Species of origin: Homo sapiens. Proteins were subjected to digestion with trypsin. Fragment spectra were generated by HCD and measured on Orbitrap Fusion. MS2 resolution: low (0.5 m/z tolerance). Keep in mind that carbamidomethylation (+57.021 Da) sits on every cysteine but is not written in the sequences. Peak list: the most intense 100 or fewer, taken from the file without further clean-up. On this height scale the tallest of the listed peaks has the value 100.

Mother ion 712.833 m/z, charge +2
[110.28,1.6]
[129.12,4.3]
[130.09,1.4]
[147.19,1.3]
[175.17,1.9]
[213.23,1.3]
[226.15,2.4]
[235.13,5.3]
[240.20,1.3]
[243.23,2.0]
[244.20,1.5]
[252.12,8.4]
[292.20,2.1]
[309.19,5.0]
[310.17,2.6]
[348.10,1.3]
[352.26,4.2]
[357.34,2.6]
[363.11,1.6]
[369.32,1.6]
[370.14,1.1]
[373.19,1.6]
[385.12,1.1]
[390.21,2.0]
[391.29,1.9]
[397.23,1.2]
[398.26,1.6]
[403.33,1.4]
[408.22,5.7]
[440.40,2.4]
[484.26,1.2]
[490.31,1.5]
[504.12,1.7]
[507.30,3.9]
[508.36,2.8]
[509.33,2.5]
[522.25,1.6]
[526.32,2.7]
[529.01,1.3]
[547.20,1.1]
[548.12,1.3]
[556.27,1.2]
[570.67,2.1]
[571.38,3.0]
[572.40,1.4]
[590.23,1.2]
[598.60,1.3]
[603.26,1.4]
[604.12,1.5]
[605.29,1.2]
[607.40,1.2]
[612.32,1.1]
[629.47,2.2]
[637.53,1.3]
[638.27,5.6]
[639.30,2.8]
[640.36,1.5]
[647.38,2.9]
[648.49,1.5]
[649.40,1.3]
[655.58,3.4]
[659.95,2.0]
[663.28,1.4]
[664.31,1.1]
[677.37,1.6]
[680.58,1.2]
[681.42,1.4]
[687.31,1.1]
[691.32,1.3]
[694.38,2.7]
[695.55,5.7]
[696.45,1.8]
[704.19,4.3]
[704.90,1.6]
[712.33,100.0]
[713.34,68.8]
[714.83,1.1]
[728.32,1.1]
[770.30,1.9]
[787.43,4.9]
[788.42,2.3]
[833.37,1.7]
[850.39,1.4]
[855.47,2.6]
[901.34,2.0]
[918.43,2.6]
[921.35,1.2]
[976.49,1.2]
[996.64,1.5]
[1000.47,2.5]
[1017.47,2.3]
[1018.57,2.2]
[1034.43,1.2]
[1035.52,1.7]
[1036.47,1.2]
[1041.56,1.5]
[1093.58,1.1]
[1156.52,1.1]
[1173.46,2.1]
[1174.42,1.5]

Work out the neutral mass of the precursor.
1423.651 Da, which is the difference m/z − 1.00728 multiplied by 2.

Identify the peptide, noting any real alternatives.
NHGVVMPDANKEN, probability 99%

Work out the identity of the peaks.
  504.12 y4
  787.43 y7
  918.43 y8
  1017.47 y9
  1173.46 y11
  252.12 b2
  309.19 b3
  408.22 b4
  507.30 b5
  638.27 b6
  850.39 b8
  921.35 b9
  1035.52 b10
  373.19 y3-NH3
  1156.52 y11-NH3
  235.13 b2-NH3
  292.20 b3-NH3
  490.31 b5-NH3
  833.37 b8-NH3
  704.19 prec-H2O 2+
  639.30 b6 M+1
  788.42 y7 M+1
  1036.47 b10 M+1
  1174.42 y11 M+1

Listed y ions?
y4, y7, y8, y9 and y11.

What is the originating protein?
Methylmalonate-semialdehyde/malonate-semialdehyde dehydrogenase [acylating], mitochondrial (ALDH6A1, Q02252), residues 288 to 300.